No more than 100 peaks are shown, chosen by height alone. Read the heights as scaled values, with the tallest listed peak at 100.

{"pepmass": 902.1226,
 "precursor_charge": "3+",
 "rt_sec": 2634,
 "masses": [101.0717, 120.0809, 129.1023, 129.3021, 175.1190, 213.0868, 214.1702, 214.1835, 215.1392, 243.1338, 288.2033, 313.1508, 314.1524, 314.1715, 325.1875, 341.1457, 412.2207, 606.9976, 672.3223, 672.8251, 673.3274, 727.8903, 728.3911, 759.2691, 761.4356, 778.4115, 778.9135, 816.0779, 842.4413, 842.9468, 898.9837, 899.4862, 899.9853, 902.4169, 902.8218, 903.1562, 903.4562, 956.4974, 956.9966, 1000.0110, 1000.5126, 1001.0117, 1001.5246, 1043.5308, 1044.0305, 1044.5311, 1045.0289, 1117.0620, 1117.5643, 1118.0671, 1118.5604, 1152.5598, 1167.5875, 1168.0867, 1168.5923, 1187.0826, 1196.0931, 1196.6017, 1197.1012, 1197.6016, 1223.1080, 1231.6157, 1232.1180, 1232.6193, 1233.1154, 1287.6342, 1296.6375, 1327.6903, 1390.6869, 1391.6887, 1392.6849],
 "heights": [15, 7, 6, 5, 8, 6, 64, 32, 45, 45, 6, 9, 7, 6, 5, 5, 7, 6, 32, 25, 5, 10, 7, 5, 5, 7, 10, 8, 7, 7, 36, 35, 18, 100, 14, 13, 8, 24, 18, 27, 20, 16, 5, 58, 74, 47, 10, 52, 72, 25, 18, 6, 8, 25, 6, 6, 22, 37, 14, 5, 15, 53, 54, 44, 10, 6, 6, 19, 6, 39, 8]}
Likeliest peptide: IEAGTFSSDLQTPRPGSAESALSVQR
Certainty: high, 90%
Lower-ranked matches: nothing close
PTMs: none; Formula: C114H186N34O42; Intensity explained: 68%; Bonds covered: 12 of 25; Source protein: Palmitoyltransferase ZDHHC8 (ZDHHC8, Q9ULC8); Residues: 321-346; Protein's organism: Homo sapiens; Order taken from the database: I1-E2, P13-Q25
Matched peaks: 101.0717 [imm. Q] | 120.0809 [imm. F] | 175.1190 [y1] | 215.1392 [a2] | 243.1338 [b2] | 313.1508 [int. PGSA] | 314.1715 [b3] | 727.8903 [y14++] | 728.3911 [y14++ isotope] | 778.4115 [y15++] | 778.9135 [y15++ isotope] | 842.4413 [y16++] | 842.9468 [y16++ isotope] | 898.9837 [y17++] | 899.4862 [y17++ isotope] | 899.9853 [y17++ 2nd isotope] | 956.4974 [y18++] | 956.9966 [y18++ isotope] | 1000.0110 [y19++] | 1000.5126 [y19++ isotope] | 1001.0117 [y19++ 2nd isotope] | 1043.5308 [y20++] | 1044.0305 [y20++ isotope] | 1044.5311 [y20++ 2nd isotope] | 1045.0289 [y20++ 3rd isotope] | 1117.0620 [y21++] | 1117.5643 [y21++ isotope] | 1118.0671 [y21++ 2nd isotope] | 1118.5604 [y21++ 3rd isotope] | 1167.5875 [y22++] | 1187.0826 [y23-H2O++] | 1196.0931 [y23++] | 1196.6017 [y23++ isotope] | 1197.1012 [y23++ 2nd isotope] | 1197.6016 [y23++ 3rd isotope] | 1223.1080 [y24-NH3++] | 1231.6157 [y24++] | 1232.1180 [y24++ isotope] | 1232.6193 [y24++ 2nd isotope] | 1233.1154 [y24++ 3rd isotope] | 1287.6342 [y25-NH3++]

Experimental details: Conditions of this sample: material: SDS-PAGE gel band of immunoprecipitate; treatment: immunoprecipitation with monoclonal antibody; extract: antibody pull-down, in-gel digest. Proteolysis was carried out with trypsin. Precursors were fragmented using HCD.